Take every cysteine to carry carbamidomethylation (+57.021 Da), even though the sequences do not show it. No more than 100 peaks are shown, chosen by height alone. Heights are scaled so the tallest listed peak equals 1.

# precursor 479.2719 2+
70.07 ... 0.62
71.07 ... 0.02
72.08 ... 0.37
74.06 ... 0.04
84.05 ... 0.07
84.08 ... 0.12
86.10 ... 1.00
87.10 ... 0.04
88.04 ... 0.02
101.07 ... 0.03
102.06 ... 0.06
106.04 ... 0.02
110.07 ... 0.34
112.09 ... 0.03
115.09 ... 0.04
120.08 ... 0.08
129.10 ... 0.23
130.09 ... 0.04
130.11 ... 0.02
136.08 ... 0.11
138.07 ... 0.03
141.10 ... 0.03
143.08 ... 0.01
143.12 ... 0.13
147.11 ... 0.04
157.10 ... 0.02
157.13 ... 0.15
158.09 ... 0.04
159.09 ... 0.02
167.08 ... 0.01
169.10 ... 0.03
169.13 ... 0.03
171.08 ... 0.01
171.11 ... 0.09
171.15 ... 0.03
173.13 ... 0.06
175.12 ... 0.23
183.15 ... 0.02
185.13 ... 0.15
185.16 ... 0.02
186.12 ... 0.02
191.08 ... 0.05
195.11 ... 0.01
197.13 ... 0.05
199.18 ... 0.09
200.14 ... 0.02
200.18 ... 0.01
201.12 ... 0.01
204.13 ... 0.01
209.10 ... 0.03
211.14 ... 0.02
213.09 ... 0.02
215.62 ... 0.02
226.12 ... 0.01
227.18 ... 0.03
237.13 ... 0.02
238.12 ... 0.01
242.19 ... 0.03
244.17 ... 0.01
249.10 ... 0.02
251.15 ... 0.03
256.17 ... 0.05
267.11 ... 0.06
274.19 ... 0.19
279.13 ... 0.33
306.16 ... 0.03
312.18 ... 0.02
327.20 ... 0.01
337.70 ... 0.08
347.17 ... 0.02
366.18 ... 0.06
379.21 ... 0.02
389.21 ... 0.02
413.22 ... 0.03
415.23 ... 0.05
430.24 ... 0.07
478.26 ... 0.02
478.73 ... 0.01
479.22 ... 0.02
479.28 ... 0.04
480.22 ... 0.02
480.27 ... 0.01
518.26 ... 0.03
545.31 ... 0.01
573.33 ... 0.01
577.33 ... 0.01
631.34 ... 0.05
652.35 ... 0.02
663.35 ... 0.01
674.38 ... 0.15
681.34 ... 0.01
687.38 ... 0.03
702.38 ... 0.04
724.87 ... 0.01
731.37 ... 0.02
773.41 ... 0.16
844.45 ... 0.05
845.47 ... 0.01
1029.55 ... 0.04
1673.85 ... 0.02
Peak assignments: 175.12 -> y1 +R, 274.19 -> y2 +V, 389.21 -> y3 +D, 518.26 -> y4 +E, 631.34 -> y5 +I, 702.38 -> y6 +A, 773.41 -> y7 +A, 844.45 -> y8 +A, 185.13 -> b2 +LA, 256.17 -> b3 +A, 327.20 -> b4 +A, 158.09 -> y1-17, 157.13 -> a2, 72.08 -> Imm-V, 84.05 -> Imm-E-18, 86.10 -> Imm-L/I, 88.04 -> Imm-D, 102.06 -> Imm-E, 112.09 -> Imm-R-17, 87.10 -> Imm-L/I M+1
Hits:
1) LAAAIEDVR, almost certain, 99%
Modifications: none; Explained intensity: 40%; Backbone bonds with an ion: 8 of 8; Protein: Alanine racemase (SRIMR7_19595, A0ABY3Z3F9); Taxon: Streptomyces rimosus; Measured neutral mass: 956.529 Da; Order taken from the database: none

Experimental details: The sample material stems from Streptomyces rimosus subsp. rimosus. Sample details: material: cells. The protease here was trypsin. Data acquired on Q Exactive HF. These are deconvoluted peaks, so an ion of higher charge, the precursor included, can appear at its 1+ m/z.